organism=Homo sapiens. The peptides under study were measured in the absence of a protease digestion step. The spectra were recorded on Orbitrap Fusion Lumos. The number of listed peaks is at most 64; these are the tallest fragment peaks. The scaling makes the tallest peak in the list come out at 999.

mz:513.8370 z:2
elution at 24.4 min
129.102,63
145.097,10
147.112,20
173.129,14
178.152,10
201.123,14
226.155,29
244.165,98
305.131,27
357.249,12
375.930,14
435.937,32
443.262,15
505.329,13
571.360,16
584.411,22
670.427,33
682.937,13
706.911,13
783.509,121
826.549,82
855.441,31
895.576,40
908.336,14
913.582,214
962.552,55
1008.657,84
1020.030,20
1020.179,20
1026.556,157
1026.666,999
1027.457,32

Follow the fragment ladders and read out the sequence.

For the precursor at m/z 513.8370 in charge state 2+, the neutral mass is 1025.659 Da.

y-ion series, C-terminus onward, starting at 19.018 (water plus a proton):
y1 147.112: +128.094 = K
y2 244.165: +97.053 = P
y3 357.249: +113.084 = L/I
y5 584.411: +227.162 = a gap that may be K + V (this step gives no order)
y7 826.549: +242.138 = a gap that may be E + L/I, or K + N (this step gives no order)
y8 913.582: +87.033 = S
From the final y ion to the full peptide (MH+): 113.08 = L/I

b ladder, starting at 1.007 for a proton, read from the N-terminus:
b2 201.123: +200.116 = a gap that may be L/I + S, or T + V (this step gives no order)
b4 443.262: +242.139 = a gap that may be E + L/I, or K + N (this step gives no order)
b5 571.360: +128.098 = K
b6 670.427: +99.067 = V
b7 783.509: +113.082 = L/I
From the last b ion to the whole peptide (MH+, less water): 225.15 = a gap that may be K + P (this step gives no order)

That gives LS[242.139]KVLPK; these steps do not settle the rest. Any L could be I.

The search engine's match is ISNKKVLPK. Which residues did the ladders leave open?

The gap of 242.139 is NK, calculated 242.138.
Whole peptide: calculated 1025.660 Da, measured 1025.659.

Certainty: secure
Marked peaks: {"1026.67": "p", "913.58": "y8", "783.51": "b7", "244.17": "y2", "826.55": "y7", "129.10": "y1-H2O", "895.58": "y8-H2O", "670.43": "b6", "226.16": "y2-H2O", "584.41": "y5", "147.11": "y1", "571.36": "b5", "443.26": "b4", "173.13": "a2", "201.12": "b2", "357.25": "y3"}